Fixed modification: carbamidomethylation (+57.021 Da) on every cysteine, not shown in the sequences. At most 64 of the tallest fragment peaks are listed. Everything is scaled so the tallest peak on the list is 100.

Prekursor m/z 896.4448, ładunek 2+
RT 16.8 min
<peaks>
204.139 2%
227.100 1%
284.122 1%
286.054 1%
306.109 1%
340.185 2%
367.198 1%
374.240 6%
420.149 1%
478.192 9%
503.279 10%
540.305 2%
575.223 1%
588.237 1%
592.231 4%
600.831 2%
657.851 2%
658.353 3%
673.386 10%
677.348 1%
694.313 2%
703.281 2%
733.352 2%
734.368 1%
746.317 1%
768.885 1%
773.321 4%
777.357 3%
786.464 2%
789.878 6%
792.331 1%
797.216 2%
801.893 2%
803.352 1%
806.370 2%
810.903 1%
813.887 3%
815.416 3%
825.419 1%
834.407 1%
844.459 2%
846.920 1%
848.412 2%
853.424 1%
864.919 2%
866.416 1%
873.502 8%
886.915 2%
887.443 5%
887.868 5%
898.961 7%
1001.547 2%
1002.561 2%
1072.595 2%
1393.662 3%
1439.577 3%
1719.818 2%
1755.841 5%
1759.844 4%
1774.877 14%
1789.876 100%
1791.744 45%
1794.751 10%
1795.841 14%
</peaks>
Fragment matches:
y4	374.240
b4	478.192
y5	503.279
b5	592.231
y12 2+	600.831
y13 2+	657.851
y7	673.386
b7-H2O	773.321
y8	786.464
y15-NH3 2+	801.893
y9	873.502
precursor-H2O 2+	887.443
y10	1001.547
y11	1072.595
Peptide: ATSW(diox)NQAQSLGLEGLGK [85%] / another sequence or form [15%]
PTMs: dioxidation on W4
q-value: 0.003
Source protein: N-acetylglucosamine-6-phosphate deacetylase (Amuc_0948, B2UQP5)
Residues: 335-351
Precursor neutral mass: 1790.875 Da

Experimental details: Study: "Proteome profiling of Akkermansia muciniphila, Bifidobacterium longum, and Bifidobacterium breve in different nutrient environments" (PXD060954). This sample is of Akkermansia muciniphila ATCC BAA-835 origin. The sample: strain: ATCC BAA-835; treatment: monoculture; medium: BHI base medium; material: cell pellet; time: 24 h. Digestion of the proteins employed trypsin. Measured on timsTOF Pro.